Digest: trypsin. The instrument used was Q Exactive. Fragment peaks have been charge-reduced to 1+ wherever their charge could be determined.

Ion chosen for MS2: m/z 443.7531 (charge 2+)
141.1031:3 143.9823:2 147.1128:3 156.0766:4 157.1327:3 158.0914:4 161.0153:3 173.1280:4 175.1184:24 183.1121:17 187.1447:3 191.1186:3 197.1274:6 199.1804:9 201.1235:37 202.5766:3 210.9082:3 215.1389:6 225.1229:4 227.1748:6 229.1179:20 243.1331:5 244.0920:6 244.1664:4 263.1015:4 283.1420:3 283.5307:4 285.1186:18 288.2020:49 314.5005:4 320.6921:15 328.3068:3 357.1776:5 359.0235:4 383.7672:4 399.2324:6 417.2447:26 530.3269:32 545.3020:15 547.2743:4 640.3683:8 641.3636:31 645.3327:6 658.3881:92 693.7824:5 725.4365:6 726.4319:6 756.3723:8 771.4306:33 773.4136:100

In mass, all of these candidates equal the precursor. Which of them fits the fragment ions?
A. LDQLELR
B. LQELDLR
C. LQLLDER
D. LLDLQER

A
The b and y ions that match come to 8 for A, 3 for B, 2 for C and 4 for D.

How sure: 99%
Annotation: 773.4136 (y6) | 658.3881 (y5) | 288.2020 (y2) | 201.1235 (a2) | 530.3269 (y4) | 641.3636 (y5-NH3) | 417.2447 (y3) | 175.1184 (y1) | 229.1179 (b2) | 320.6921 (y5-H2O++) | 244.0920 (internal DQ) | 399.2324 (y3-H2O) | 215.1389 (internal LE-CO) | 243.1331 (internal LE) | 357.1776 (b3) | 158.0914 (y1-NH3) | 225.1229 (internal LE-H2O)